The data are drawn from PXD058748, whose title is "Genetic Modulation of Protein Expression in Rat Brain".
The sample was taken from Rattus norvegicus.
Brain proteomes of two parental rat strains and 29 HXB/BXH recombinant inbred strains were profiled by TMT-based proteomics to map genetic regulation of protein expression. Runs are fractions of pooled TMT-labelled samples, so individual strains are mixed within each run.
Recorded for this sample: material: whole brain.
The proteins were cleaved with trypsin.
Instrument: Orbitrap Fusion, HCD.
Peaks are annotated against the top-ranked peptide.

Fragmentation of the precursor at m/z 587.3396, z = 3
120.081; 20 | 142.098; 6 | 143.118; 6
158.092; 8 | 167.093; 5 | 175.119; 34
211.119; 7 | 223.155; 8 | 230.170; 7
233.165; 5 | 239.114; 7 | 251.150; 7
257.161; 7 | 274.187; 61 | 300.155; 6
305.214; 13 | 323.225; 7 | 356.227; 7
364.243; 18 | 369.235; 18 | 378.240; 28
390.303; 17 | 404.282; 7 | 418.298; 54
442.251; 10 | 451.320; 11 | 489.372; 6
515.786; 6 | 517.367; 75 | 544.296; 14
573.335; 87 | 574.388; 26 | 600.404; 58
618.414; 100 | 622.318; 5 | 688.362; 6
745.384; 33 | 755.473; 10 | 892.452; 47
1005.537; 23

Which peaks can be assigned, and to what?
y1: 175.119
y2: 274.187
y5: 573.335
y6: 688.362
y7: 745.384
y8: 892.452
y9: 1005.537
b1: 418.298
b2: 517.367
b3: 618.414
b4: 755.473
b4^2: 378.240
y1-NH3: 158.092
y2-NH3: 257.161
b3-H2O: 600.404
b4-H2O^2: 369.235
a1: 390.303
a2: 489.372
TH-CO internal: 211.119
HL-CO internal: 223.155
TH internal: 239.114
HL internal: 251.150
GLE internal: 300.155
imm. F: 120.081
intact tag: 305.214

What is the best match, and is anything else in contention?
[TMTpro]-LVTHLFGDGLEVR
Confidence: near certain, 99%

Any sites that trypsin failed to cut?
No, none.

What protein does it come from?
Phenylalanine--tRNA ligase, mitochondrial (Fars2, Q6AYQ3), residues 250 to 262.

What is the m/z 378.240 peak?
That's b4^2 at m/z 378.240, in other words the first 4 residues (LVTH), charge 2+.

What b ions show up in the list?
b1, b2, b3 and b4.